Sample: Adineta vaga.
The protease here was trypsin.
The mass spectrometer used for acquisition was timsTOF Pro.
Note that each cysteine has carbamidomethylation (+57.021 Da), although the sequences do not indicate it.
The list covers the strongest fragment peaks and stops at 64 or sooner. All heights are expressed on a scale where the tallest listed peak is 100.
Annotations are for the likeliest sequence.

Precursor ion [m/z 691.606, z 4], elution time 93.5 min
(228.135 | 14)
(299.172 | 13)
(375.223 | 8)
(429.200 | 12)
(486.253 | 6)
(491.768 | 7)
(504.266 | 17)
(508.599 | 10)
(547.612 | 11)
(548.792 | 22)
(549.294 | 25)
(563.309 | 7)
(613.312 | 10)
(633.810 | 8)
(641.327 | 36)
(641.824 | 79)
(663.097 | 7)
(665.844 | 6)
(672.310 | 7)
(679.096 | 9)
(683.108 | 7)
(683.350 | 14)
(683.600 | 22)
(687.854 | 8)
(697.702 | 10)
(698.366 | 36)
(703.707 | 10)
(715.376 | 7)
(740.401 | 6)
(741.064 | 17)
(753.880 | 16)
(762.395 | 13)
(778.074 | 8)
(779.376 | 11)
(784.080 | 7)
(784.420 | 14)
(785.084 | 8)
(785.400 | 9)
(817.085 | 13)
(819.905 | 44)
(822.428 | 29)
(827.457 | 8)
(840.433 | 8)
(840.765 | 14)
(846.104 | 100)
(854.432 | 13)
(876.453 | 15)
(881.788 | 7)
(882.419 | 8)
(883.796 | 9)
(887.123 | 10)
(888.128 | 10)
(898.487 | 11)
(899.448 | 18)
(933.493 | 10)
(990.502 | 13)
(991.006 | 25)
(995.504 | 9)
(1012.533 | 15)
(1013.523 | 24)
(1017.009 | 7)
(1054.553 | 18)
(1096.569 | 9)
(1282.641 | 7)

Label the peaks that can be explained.
375.22: y3; 504.27: y4; 641.33: y5; 740.40: y6; 854.43: y7; 491.77: y8++; 1096.57: y10; 548.79: y10++; 613.31: y11++; 1282.64: y12; 641.82: y12++; 698.37: y13++; 762.40: y14++; 508.60: y14+++; 819.91: y15++; 876.45: y16++; 990.50: y18++; 1054.55: y19++; 741.06: y20+++; 784.08: y21+++; 822.43: y22+++; 846.10: y23+++; 883.80: y24+++; 663.10: y24++++; 228.14: b2; 299.17: b3; 784.42: b7; 899.45: b8; 1012.53: b9; 563.31: b10++; 486.25: y4-H2O; 753.88: y14-NH3++; 882.42: b8-NH3; 995.50: b9-NH3; 429.20: LADE internal; 549.29: y10++ 13C; 991.01: y18++ 13C

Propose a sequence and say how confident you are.
NLADEIKDLIDQLGEGGKNVHELDK, 90% or NLADEIKDLIDQLGEGGKNVHDLEK, 5%
More than one peptide fits the precursor and some of the fragments.